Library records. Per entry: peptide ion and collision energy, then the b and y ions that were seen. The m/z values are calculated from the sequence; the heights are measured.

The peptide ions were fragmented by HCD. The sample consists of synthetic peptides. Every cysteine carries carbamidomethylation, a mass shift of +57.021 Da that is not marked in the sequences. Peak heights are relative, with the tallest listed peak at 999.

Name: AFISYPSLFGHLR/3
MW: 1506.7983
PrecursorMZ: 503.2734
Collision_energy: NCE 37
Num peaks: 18
175.1190 150 y_1
213.1346 10 y_3 2+
219.1128 390 b_2
288.2030 70 y_2
315.1795 40 y_5 2+
332.1969 20 b_3
371.7216 60 y_6 2+
415.2376 90 y_7 2+
425.2619 80 y_3
463.7640 579 y_8 2+
482.2834 370 y_4
545.2957 30 y_9 2+
629.3518 659 y_5
742.4359 350 y_6
829.4679 689 y_7
926.5207 999 y_8
1089.5840 60 y_9
1176.6160 110 y_10

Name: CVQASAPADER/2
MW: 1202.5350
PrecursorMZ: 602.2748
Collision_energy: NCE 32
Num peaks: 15
175.1190 170 y_1
260.1064 559 b_2
294.1428 90 y_5 2+
304.1616 589 y_2
388.1649 430 b_3
419.1885 20 y_3
459.2020 140 b_4
472.7253 10 y_9 2+
490.2256 20 y_4
587.2784 739 y_5
658.3155 340 y_6
745.3475 809 y_7
816.3846 959 y_8
944.4432 999 y_9
1043.5116 50 y_10

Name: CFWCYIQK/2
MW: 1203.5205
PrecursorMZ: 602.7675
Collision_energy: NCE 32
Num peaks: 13
147.1128 290 y_1
275.1714 340 y_2
308.1064 539 b_2
388.2554 260 y_3
494.1856 270 b_3
522.7522 10 y_7 2+
551.3188 330 y_4
654.2163 70 b_4
711.3494 639 y_5
817.2796 50 b_5
897.4287 999 y_6
930.3637 20 b_6
1044.4972 120 y_7

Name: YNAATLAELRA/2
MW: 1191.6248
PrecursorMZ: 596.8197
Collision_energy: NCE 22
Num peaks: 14
246.1561 130 y_2
278.1135 929 b_2
349.1506 549 b_3
359.2401 130 y_3
420.1878 310 b_4
488.2827 290 y_4
521.2354 120 b_5
552.2958 549 b_10 2+
559.3198 589 y_5
634.3195 110 b_6
672.4039 460 y_6
773.4516 999 y_7
844.4887 619 y_8
915.5258 779 y_9

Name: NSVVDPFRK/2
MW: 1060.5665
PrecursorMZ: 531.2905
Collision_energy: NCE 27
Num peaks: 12
147.1128 154 y_1
202.0822 346 b_2
301.1506 615 b_3
400.2191 77 b_4
430.7531 230 y_7 2+
474.2691 230 y_8 2+
515.2460 115 b_5
547.3351 999 y_4
662.3621 461 y_5
761.4304 884 y_6
860.4988 269 y_7
915.4683 38 b_8